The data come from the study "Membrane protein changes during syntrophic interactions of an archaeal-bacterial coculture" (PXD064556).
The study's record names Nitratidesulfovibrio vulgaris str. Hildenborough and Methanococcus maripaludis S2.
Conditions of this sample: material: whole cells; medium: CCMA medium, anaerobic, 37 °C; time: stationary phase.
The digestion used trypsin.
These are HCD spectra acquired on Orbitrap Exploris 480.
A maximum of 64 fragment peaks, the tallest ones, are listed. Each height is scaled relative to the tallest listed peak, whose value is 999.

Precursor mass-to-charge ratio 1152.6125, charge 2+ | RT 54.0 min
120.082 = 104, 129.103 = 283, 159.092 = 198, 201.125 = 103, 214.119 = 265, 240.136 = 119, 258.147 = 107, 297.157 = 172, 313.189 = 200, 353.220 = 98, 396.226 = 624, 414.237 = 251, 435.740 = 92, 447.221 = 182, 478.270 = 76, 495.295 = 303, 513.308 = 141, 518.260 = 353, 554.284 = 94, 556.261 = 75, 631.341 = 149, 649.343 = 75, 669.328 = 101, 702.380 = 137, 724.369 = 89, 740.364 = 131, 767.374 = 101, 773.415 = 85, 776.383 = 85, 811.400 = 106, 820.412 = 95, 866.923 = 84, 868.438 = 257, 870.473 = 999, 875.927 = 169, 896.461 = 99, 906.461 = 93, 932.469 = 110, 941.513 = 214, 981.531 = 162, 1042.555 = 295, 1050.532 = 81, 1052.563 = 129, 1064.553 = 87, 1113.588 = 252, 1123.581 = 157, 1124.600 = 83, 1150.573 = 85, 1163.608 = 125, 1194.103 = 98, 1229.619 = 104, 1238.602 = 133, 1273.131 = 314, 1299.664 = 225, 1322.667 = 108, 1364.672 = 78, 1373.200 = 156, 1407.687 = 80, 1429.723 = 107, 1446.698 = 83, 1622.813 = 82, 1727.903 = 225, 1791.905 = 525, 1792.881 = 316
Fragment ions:
mz,ion
556.261,y4
669.328,y5 +I
740.364,y6 +A
811.400,y7 +A
868.438,y8 +G
981.531,y9 +L
1052.563,y10 +A
1123.581,y11 +A
1238.602,y12 +D
1791.905,y17
896.461,y17++
214.119,b2 +VN
313.189,b3 +V
414.237,b4 +T
513.308,b5 +V
1727.903,y17-CH4SO
396.226,b4-H2O
495.295,b5-H2O
1163.608,b11-H2O
554.284,internal-PVEEV
Possible sequences:
  VNVTVPVEEVDAALGAAIAM(+15.99)YR (confident, 99%)
Modifications: oxidation on M20
Matched intensity: 37%
Protein: Trigger factor (tig, Q72CE9)
Location: 15-36
Protein's organism: Nitratidesulfovibrio vulgaris
Order not fixed by the main ion series: V1-N2, P6-V10, A19-R22